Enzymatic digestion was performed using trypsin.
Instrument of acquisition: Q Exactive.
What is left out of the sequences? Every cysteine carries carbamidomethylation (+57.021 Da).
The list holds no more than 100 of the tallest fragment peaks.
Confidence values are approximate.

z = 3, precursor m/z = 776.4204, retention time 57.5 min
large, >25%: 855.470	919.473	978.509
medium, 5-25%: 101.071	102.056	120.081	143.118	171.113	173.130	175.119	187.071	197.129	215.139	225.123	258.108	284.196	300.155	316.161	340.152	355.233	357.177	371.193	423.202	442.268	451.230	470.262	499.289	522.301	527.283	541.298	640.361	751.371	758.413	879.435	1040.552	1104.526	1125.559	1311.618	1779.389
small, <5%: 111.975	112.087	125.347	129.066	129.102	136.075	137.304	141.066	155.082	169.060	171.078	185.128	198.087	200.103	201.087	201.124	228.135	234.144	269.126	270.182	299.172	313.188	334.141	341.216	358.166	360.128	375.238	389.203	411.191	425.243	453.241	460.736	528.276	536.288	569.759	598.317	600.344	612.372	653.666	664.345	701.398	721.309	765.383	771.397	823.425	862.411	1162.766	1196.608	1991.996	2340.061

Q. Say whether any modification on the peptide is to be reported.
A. Yes, modified as follows: oxidation on M22.

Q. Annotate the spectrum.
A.
175.12,y1+
423.20,y3+
536.29,y4+
664.35,y5+
919.47,y8+
171.11,b2+
300.16,b3+
371.19,b4+
470.26,b5+
527.28,b6+
640.36,b7+
600.34,y5-CH4SO+
701.40,y6-CH4SO+
758.41,y7-CH4SO+
855.47,y8-CH4SO+
451.23,y8-H2O++
1040.55,y10-CH4SO+
143.12,a2+
442.27,a5+
499.29,a6+
612.37,a7+
228.14,internal AVG
258.11,internal GEA
270.18,internal VGI
284.20,internal GII
299.17,internal IGQ
341.22,internal AVGI
355.23,internal GIIA
357.18,internal GEAV
598.32,internal PGTQLT
101.07,imm. Q
102.06,imm. E
112.09,imm. R-NH3

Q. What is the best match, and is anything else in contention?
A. IGEAVGIIAAQSIGQPGTQLTM[Oxidation]R (0.99)
Another precursor seems to contribute: EIDAFVQNDFSLR, charge 2, m/z 777.39; its peaks: y3+ 375.24, y4+ 522.30, y6+ 751.37, y7+ 879.44, y10+ 1196.61